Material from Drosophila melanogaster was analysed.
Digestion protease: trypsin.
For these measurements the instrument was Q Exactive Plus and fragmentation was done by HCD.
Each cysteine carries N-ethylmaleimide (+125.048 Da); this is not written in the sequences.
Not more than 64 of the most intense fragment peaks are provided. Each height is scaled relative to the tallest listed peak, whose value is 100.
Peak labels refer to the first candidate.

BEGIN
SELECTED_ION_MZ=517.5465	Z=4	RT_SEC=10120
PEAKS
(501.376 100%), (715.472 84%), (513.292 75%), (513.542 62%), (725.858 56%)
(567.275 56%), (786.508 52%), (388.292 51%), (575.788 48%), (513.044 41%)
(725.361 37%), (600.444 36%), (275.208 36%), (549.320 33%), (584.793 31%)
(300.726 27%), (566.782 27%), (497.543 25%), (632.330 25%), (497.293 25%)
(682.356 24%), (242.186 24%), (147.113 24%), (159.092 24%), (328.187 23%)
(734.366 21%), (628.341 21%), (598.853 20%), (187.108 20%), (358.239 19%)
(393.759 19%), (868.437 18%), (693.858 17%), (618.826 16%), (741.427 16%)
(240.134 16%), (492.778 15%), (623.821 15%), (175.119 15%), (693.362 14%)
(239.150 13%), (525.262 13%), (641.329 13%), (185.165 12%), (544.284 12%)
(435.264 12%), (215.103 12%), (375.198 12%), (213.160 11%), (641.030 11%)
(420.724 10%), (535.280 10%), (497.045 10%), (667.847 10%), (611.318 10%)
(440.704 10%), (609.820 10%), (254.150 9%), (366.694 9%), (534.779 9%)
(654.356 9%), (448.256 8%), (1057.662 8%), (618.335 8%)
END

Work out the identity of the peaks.
501.38: y4, 715.47: y6, 513.29: precursor-NH3 4+, 513.54: precursor-NH3 4+ isotope, 725.86: b14-NH3 2+, 786.51: y7, 388.29: y3, 575.79: b11-H2O 2+, 513.04: precursor-H2O 4+, 725.36: b14-H2O 2+, 600.44: y5, 275.21: y2, 584.79: b11 2+, 300.73: y5 2+, 632.33: b12-H2O 2+, 242.19: internal LK, 147.11: y1, 328.19: internal DVL, 734.37: b14 2+, 187.11: internal DV-CO, 358.24: y6 2+, 393.76: y7 2+, 240.13: b2-NH3, 239.15: b2-H2O, 525.26: b10-H2O 2+, 641.33: b12 2+, 185.17: internal VL-CO, 215.10: internal DV, 213.16: internal VL, 641.03: b18 3+, 667.85: b13-H2O 2+, 440.70: b8-NH3 2+, 366.69: b7-H2O 2+, 1057.66: y10

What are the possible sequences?
QKDGALHM(+15.99)IGTLADVLLKK
Estimated confidence: very strong
Also possible: none